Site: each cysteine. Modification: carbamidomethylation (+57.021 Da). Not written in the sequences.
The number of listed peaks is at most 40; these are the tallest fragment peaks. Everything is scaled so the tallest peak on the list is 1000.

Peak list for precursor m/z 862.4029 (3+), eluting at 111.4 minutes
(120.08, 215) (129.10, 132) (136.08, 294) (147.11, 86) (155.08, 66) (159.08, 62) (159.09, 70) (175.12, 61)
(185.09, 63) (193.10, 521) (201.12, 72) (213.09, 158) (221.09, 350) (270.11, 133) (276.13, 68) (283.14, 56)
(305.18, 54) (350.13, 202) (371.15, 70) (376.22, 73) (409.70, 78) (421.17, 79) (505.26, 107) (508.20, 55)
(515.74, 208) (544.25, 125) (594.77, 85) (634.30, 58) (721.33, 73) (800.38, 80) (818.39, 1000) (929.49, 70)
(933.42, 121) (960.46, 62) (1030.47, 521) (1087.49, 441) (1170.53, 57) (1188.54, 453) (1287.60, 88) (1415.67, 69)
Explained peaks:
120.08	F immonium
129.10	y1-H2O+
136.08	Y immonium
147.11	y1+
155.08	internal GP
159.08	internal AS
185.09	internal PS
193.10	a2+
201.12	internal SL
213.09	internal PD
221.09	b2+
270.11	internal GPD
276.13	internal FGA
305.18	y3+
350.13	b3+
371.15	internal TGPD
376.22	y4+
409.70	y8++
421.17	b4+
505.26	y5+
508.20	b5+
515.74	y10++
544.25	y11++
594.77	y12++
634.30	y6+
721.33	y7+
800.38	y8-H2O+
818.39	y8+
933.42	y9+
1030.47	y10+
1087.49	y11+
1170.53	b11+
1188.54	y12+
1287.60	y13+
1415.67	y15+
Interpretation: GYEASVDSLTFGAVTGPDPSEEAGTK
Probability: 0.99
Alternative assignments: none close
Monoisotopic mass: 2584.1817 Da; Mass error: +2.0 ppm; Matched intensity: 95%; Bond coverage: 17 of 25; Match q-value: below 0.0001; From protein: Protein-glutamine gamma-glutamyltransferase 2 (Tgm2, P21981); Measured neutral mass: 2584.187 Da

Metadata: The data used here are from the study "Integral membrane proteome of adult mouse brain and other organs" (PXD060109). Source organism: Mus musculus. Sample conditions: genotype: wild type; material: lung; extract: integral membrane fraction (carbonate-extracted); time: adult. Digestion enzyme: trypsin.